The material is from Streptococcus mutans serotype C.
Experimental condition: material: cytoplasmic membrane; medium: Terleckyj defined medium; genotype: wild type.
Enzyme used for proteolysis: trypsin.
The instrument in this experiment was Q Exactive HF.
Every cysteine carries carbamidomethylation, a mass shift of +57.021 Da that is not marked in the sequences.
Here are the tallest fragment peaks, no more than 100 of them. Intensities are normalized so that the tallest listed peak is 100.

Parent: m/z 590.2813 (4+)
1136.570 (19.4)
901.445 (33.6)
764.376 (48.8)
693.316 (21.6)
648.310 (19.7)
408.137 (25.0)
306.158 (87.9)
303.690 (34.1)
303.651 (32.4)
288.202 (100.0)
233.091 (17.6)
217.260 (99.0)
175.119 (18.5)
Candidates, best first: {"FKSDNTIYDEMLHVFDDLR": "60%"}
Precursor neutral mass: 2357.096 Da
Labelled peaks: 175.119 (y1) | 288.202 (y2) | 901.445 (y7) | 693.316 (b6) | 648.310 (y5-NH3) | 408.137 (int. YDE)